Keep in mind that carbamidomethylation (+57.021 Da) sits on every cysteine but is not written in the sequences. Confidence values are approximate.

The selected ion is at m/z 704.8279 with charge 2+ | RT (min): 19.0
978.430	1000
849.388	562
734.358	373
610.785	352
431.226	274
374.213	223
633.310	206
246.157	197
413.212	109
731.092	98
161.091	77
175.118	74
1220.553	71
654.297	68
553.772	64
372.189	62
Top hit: TSK[+114.0429]EDTCVQAR, very high, 99%
Mods: a diglycine remnant of ubiquitin on K3
Molecular formula: C54H93N19O23S
Calculated mass: 1407.6412 Da
Error: +0.0 ppm
Source protein: Kinetochore protein Spc24 (Spc24, Q9D083)
Taxon: Mus musculus
Labelled peaks:
- 175.118: y1
- 246.157: y2
- 374.213: y3
- 633.310: y5
- 734.358: y6
- 849.388: y7
- 978.430: y8
- 1220.553: y9
- 610.785: y9^2
- 654.297: y10^2
- 431.226: b3
- 413.212: b3-18
- 161.091: a2
- 372.189: K[+114.0429]E internal

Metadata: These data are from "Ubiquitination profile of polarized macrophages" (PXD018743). The analysed material came from Mus musculus. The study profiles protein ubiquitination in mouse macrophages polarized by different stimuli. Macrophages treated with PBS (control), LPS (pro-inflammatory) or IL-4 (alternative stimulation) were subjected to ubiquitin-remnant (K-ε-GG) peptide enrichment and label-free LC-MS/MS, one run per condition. Recorded for this sample: material: macrophages; treatment: lipopolysaccharide; extract: K-ε-GG ubiquitin remnant peptide enrichment. Enzyme used for proteolysis: trypsin. Measured on Q Exactive (HCD).